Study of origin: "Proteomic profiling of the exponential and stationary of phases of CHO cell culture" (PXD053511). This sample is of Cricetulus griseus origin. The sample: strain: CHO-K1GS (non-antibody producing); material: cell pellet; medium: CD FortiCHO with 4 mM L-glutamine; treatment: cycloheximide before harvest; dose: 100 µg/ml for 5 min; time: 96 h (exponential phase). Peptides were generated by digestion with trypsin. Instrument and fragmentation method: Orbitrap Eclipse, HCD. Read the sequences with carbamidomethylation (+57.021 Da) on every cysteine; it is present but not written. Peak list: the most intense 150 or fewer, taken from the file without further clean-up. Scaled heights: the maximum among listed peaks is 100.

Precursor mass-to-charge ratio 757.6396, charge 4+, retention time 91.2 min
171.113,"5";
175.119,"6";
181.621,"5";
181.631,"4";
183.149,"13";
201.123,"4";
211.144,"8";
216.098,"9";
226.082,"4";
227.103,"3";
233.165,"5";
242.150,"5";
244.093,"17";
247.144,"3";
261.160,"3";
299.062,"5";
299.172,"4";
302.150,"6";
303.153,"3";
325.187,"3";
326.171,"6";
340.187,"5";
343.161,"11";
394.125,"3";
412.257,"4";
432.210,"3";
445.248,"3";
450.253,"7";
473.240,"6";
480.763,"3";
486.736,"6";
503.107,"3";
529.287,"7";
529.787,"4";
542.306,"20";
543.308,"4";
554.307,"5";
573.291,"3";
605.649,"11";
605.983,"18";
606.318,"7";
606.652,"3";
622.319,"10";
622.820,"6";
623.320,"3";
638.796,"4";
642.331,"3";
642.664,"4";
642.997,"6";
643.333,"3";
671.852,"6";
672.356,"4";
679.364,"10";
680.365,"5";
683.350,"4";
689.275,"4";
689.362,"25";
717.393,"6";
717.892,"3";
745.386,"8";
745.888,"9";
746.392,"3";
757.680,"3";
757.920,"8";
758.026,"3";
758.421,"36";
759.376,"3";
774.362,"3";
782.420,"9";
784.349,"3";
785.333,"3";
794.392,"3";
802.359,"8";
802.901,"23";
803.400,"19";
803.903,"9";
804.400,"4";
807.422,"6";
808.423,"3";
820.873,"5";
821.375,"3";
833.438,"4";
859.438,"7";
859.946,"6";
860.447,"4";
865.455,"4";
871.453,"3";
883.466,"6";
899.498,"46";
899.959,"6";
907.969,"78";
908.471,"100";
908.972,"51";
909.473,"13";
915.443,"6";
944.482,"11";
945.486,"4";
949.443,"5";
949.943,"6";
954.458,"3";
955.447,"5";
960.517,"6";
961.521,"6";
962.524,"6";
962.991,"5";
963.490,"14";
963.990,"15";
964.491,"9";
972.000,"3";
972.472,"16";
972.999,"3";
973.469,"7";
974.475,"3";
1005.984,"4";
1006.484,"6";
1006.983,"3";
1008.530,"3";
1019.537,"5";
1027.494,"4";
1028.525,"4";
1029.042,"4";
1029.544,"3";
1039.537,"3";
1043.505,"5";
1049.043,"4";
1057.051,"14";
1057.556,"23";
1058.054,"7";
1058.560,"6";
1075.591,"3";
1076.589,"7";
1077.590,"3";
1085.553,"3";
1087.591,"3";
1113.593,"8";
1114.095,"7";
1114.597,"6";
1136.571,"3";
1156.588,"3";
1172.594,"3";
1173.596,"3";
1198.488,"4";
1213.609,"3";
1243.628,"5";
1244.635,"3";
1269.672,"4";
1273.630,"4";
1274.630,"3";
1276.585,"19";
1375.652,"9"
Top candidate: NEVSDSGILGLQPIDFVADIHQHPVNGR
Posterior probability: 0.99
Also possible: n/a
Elemental formula: C132H207N39O43; Monoisotopic mass: 3026.5210 Da; Precursor error: +2.7 ppm; Explained intensity: 65%; Cleavages seen: 21 of 27; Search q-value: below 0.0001; Neutral mass: 3026.529 Da
Explained peaks:
171.113,int GI
175.119,y1
183.149,int PI-CO
211.144,int PI
216.098,a2
226.082,b2-H2O
242.150,int LQ
244.093,b2
247.144,int FV
299.172,int GLQ
326.171,int PID
340.187,y6++
343.161,b3
412.257,int LGLQ
445.248,y4
473.240,int PIDF
529.287,y9++
529.787,y9++ isotope
542.306,y5
543.308,y5 isotope
605.649,y16+++
605.983,y16+++ isotope
606.318,y16+++ 2nd isotope
606.652,y16+++ 3rd isotope
622.319,y11++
622.820,y11++ isotope
623.320,y11++ 2nd isotope
671.852,y12++
672.356,y12++ isotope
679.364,y6
680.365,y6 isotope
689.275,b7
745.386,y13++
745.888,y13++ isotope
746.392,y13++ 2nd isotope
774.362,a8
784.349,b8-H2O
785.333,b8-NH3
794.392,y14-NH3++
802.359,b8
802.901,y14++
803.400,y14++ isotope
803.903,y14++ 2nd isotope
804.400,y14++ 3rd isotope
807.422,y7
808.423,y7 isotope
859.438,y15++
859.946,y15++ isotope
860.447,y15++ 2nd isotope
907.969,y16++
908.471,y16++ isotope
908.972,y16++ 2nd isotope
909.473,y16++ 3rd isotope
915.443,b9
944.482,y8
945.486,y8 isotope
954.458,b10-H2O
962.991,y17-H2O++
963.490,y17-NH3++
963.990,y17-NH3++ isotope
964.491,y17-NH3++ 2nd isotope
972.000,y17++
972.472,b10
973.469,b10 isotope
974.475,b10 2nd isotope
1019.537,y18-H2O++
1057.051,y19++
1057.556,y9
1058.560,y9 isotope
1085.553,b11
1113.593,y20++
1114.095,y20++ isotope
1114.597,y20++ 2nd isotope
1172.594,y10
1173.596,y10 isotope
1213.609,b12
1243.628,y11
1244.635,y11 isotope